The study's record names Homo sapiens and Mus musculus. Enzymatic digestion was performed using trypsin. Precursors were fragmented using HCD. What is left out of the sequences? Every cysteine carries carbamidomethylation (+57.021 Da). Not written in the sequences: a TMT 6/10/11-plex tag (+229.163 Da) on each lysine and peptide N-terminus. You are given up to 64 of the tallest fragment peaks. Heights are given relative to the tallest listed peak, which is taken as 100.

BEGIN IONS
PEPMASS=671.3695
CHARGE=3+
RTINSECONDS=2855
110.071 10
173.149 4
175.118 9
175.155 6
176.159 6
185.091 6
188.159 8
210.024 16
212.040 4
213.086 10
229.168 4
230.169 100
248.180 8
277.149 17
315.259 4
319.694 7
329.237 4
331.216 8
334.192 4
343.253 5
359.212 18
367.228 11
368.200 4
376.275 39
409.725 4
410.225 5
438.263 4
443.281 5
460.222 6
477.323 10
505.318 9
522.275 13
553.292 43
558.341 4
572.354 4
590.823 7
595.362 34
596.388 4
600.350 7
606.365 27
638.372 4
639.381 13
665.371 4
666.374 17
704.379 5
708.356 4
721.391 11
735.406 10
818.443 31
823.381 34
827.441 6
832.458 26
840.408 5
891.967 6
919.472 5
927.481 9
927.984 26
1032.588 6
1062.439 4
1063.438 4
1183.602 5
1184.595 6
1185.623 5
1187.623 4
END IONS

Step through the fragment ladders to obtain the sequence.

Converting the precursor at m/z 671.3695 (3+) to neutral mass gives 2011.087 Da.

Here is the y series, read from the C-terminus and starting from water plus a proton (19.018):
y1 376.275: +357.257 = K(+229.16)
y2 477.323: +101.048 = T
y3 606.365: +129.042 = E
y4 735.406: +129.041 = E
y5 832.458: +97.052 = P
Subtract the last y ion from the whole peptide (MH+): 1179.64 = unidentified residues

b series, read from the N-terminus, beginning at a proton (1.007):
b1 359.212: +358.205 = E with the terminal +229.16
b2 522.275: +163.063 = Y
b3 708.356: +186.081 = W
b4 823.381: +115.025 = D

b 823.381 plus y 832.458 differs from the neutral mass plus two protons by 357.26 = K(+229.16)

Answer: the peptide is EYWDKPEETK, with calculated mass 2011.087 Da.

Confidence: 99%
Peak annotations: 230.169 cleaved tag, 376.275 y1, 595.362 y6(2+), 823.381 b4, 818.443 y9-H2O(2+), 606.365 y3, 832.458 y5, 359.212 b1, 522.275 b2, 477.323 y2, 735.406 y4, 331.216 a1, 590.823 b5(2+), 827.441 y9(2+), 665.371 parent-H2O(3+), 708.356 b3